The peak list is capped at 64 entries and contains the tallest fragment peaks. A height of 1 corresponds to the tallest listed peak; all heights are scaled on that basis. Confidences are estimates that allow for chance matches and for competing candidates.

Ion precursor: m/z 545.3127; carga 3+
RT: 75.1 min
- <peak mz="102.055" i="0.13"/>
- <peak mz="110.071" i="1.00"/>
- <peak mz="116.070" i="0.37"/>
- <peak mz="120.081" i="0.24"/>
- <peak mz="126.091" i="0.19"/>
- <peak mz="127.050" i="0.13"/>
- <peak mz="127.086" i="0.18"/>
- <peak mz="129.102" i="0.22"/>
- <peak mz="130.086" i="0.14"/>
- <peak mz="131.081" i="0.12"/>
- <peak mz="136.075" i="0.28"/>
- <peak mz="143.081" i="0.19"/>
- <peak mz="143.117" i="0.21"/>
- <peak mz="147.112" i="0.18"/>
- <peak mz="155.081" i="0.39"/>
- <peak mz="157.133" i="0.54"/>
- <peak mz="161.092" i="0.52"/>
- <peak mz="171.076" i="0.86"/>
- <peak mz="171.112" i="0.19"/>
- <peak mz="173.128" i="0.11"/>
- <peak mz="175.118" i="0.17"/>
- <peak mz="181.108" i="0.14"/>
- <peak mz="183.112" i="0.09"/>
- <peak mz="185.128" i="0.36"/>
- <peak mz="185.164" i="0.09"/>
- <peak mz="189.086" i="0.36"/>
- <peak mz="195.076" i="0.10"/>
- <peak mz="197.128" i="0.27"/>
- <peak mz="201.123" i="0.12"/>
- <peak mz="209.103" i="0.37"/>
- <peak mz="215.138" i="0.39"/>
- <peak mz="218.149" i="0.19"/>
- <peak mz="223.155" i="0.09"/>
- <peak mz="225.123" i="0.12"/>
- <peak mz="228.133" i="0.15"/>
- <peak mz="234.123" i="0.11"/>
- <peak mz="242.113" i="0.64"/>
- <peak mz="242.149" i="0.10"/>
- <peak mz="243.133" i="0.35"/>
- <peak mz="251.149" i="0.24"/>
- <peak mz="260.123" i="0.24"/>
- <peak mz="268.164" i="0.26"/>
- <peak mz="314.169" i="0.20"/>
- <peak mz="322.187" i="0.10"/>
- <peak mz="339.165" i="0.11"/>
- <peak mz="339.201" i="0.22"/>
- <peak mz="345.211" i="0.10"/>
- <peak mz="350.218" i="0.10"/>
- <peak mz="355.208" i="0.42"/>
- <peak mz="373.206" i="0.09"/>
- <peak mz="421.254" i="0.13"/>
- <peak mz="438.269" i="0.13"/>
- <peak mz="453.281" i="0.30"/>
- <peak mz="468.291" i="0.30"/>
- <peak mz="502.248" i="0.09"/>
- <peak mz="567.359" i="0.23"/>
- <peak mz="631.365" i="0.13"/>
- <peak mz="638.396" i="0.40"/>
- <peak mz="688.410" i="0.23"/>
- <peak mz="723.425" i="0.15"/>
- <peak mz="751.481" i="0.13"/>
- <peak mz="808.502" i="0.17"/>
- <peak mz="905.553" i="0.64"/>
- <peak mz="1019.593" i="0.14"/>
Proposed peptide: TSAIELNPGLAVLHAK
Conf.: firm
Modified residues: none
Chemical formula: C73H124N20O22
Precursor mass error: -2.2 ppm
Matched intensity: 82%
Bonds covered: 14 of 15
Protein: TPR_REGION domain-containing protein (Bma-hip-1, A0A4E9F4S3)
Protein's organism: Brugia malayi
Precursor neutral mass: 1632.916 Da
Specificity: one end was not made by the enzyme
Residues whose order the peaks leave open: T1-S2
Fragment assignments: 102.055: immonium E | 110.071: immonium H | 127.086: int PG-CO | 129.102: y1-H2O+ | 130.086: y1-NH3+ | 143.117: int GL-CO | 147.112: y1+ | 155.081: int PG | 157.133: int AI-CO | 161.092: a2+ | 171.076: b2-H2O+ | 171.112: int GL | 181.108: int HA-CO | 185.128: int AI | 189.086: b2+ | 201.123: y2-NH3+ | 209.103: int HA | 215.138: int IE-CO | 218.149: y2+ | 223.155: int LH-CO | 225.123: int IE-H2O | 228.133: int LN | 242.113: b3-H2O+ | 242.149: int GLA | 243.133: int IE | 251.149: int LH | 260.123: b3+ | 268.164: int PGL | 314.169: int AIE | 322.187: int LHA | 339.201: int PGLA | 345.211: a4+ | 350.218: int VLH | 355.208: y3+ | 373.206: b4+ | 421.254: int AVLH | 438.269: int PGLAV | 453.281: y9++ | 468.291: y4+ | 502.248: b5+ | 567.359: y5+ | 631.365: y12++ | 638.396: y6+ | 723.425: y14++ | 751.481: y7+ | 808.502: y8+ | 905.553: y9+ | 1019.593: y10+

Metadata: Taxonomy: Brugia malayi. Experimental condition: material: microfilariae; time: microfilariae; treatment: PNGase F deglycosylation in 18O water; extract: total tryptic peptides (no enrichment). Enzyme: trypsin. MS instrument: Q Exactive | fragmentation: HCD.